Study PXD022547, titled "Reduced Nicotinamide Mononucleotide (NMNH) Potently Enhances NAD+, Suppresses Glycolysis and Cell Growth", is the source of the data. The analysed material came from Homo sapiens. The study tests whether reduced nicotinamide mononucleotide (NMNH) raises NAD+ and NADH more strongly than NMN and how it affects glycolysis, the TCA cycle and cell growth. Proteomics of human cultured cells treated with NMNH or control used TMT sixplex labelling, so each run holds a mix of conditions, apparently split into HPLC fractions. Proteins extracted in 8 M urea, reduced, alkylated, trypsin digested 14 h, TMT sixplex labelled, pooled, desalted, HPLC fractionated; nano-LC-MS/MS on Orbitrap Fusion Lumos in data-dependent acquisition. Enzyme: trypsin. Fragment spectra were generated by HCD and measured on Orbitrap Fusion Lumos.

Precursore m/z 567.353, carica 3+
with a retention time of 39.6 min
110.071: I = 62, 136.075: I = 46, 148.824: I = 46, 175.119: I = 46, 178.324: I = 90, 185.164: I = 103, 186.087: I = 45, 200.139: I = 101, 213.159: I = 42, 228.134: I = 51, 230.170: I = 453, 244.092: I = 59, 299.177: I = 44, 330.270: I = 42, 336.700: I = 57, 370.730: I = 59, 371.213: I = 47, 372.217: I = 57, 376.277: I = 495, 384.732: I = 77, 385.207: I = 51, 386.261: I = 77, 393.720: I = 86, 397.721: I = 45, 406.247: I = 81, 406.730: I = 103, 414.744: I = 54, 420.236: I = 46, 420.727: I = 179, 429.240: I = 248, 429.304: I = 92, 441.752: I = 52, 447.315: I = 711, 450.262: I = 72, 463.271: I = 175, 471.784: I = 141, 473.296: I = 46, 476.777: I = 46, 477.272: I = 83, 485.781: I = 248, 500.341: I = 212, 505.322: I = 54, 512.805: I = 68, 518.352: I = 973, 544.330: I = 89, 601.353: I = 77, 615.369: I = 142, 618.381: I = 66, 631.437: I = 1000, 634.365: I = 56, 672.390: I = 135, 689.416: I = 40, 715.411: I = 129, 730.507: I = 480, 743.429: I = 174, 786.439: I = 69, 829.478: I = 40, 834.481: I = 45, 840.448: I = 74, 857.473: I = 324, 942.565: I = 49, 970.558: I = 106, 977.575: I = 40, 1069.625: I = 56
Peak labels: y1 = 376.28, y2 = 447.32, y3 = 518.35, y4 = 631.44, y5 = 730.51, b3 = 500.34, b4 = 615.37, b5 = 672.39, b5^2+ = 336.70, b6 = 743.43, b6^2+ = 372.22, b7 = 857.47, b7^2+ = 429.24, b8 = 970.56, b8^2+ = 485.78, b9 = 1069.63, y2-H2O = 429.30, b7-NH3 = 840.45, b7-H2O^2+ = 420.24, b7-NH3^2+ = 420.73, b8-H2O^2+ = 476.78, b8-NH3^2+ = 477.27, a7 = 829.48, a8 = 942.57, IV-CO internal = 185.16, AN internal = 186.09, NI-CO internal = 200.14, IV internal = 213.16, NI internal = 228.13, DGA internal = 244.09, K[+229.1629]D internal = 473.30, AK[+229.1629]D internal = 544.33, AK[+229.1629]DG internal = 601.35, intact tag = 230.17
Rank 1: AAK[+229.1629]DGANIVIAAK[+229.1629]
Reliability: very high
Could also be: none
Modifications: a TMT 6/10/11-plex tag on K3 and a TMT 6/10/11-plex tag on K13; Chemical formula: C70[13C]8H136N18[15N]2O21; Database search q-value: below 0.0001; Order not fixed by the main ion series: A1-K3